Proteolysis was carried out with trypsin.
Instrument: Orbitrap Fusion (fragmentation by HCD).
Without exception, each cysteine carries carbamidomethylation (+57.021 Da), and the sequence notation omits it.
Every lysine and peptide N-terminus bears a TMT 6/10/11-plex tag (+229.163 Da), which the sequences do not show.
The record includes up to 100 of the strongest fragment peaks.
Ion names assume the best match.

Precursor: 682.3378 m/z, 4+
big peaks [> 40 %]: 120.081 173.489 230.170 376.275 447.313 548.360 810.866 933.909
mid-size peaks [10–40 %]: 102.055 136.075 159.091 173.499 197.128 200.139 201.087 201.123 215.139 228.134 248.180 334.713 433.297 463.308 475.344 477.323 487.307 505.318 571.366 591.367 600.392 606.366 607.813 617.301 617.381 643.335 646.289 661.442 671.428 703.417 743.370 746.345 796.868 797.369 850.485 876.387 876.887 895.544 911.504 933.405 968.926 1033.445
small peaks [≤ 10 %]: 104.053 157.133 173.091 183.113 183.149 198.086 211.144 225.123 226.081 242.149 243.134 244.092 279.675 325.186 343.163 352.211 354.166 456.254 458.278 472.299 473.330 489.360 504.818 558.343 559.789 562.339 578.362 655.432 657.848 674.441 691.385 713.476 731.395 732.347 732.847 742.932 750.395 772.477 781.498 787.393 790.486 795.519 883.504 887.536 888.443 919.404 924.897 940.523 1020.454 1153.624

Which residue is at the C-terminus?
Lysine (K)

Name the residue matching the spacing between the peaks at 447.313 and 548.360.
Observed difference: 101.047. Matching residue: threonine (T). Residue mass: 101.048.

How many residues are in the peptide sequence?
A total of 19 residues.

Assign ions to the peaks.
imm E: 102.06
imm M: 104.05
whole tag: 230.17
y_1: 376.28
y_2: 447.31
y_3: 548.36
b_7²⁺: 559.79
b_8²⁺: 617.30
y_4: 661.44
b_10²⁺: 746.35
y_5-H2O: 772.48
y_5: 790.49
b_11²⁺: 810.87
b_12²⁺: 876.39
b_12²⁺ 13C: 876.89
b_13-NH3²⁺: 924.90
b_13²⁺: 933.41
b_13²⁺ 13C: 933.91
b_14²⁺: 968.93
b_15²⁺: 1033.45

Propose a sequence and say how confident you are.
{"EMTERLEDEEEMNAELTAK": 0.99}

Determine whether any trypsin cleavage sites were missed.
Missed cleavages: 1; C-terminal to R5.

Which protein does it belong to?
Myosin-7 (MYH7, P79293), residues 921 to 939; it is shared, with other genes numbering 18.

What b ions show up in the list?
b7, b8, b10, b11, b12, b13, b14 and b15.

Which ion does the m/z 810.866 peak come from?
The peak at m/z 810.866 belongs to b_11²⁺, i.e. the first 11 residues (EMTERLEDEEE), charge 2+.